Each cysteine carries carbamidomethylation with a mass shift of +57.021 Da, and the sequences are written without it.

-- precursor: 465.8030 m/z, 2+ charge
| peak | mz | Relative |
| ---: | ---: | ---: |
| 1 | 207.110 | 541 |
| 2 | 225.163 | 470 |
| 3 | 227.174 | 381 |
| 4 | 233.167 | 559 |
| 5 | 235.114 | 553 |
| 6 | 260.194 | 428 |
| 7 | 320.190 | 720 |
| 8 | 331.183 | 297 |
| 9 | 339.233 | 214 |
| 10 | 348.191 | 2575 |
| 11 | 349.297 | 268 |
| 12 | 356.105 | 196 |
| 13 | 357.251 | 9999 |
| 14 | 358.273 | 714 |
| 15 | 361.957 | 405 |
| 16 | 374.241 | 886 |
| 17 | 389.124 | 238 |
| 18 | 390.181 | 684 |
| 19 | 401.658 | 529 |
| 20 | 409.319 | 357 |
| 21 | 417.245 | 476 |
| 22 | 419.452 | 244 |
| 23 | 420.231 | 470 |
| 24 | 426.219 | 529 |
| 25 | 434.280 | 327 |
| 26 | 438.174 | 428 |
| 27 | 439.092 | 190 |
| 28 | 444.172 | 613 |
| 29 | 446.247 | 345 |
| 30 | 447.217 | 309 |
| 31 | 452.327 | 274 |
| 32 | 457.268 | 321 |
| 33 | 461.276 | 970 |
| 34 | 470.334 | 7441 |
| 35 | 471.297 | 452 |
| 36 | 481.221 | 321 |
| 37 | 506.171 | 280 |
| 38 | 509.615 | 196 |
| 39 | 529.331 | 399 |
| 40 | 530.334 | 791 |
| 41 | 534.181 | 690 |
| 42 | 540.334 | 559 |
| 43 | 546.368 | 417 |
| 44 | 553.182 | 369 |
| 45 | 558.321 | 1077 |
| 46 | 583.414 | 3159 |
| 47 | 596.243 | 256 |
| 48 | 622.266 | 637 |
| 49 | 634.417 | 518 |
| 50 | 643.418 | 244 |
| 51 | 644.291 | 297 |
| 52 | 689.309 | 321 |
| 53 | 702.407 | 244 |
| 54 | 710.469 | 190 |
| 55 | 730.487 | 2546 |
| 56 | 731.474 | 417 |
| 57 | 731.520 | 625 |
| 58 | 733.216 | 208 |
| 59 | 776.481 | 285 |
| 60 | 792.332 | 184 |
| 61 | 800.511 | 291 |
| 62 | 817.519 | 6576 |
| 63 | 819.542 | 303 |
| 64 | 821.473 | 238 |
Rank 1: ISFILPIK
Probability: 0.99
PTMs: none
Molecular formula: C47H79N9O10
Precursor mass error: -3.8 ppm
Protein: Probable 3-mercaptopyruvate sulfurtransferase (tum1, Q9USJ1)
Protein's organism: Schizosaccharomyces pombe
Measured neutral mass: 929.591 Da
Peak labels: [(227.17, "int IL"), (260.19, "y2"), (348.19, "b3"), (357.25, "y3"), (452.33, "y4-H2O"), (461.28, "b4"), (470.33, "y4"), (471.30, "int FILP"), (583.41, "y5"), (730.49, "y6"), (817.52, "y7")]

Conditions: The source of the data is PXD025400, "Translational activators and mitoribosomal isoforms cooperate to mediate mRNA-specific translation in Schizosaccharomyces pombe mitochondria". Biological source: Schizosaccharomyces pombe 927. Sample details: material: mitochondria; extract: anti-cMyc immunoprecipitate. The digestion used trypsin. The measurements were made on timsTOF Pro.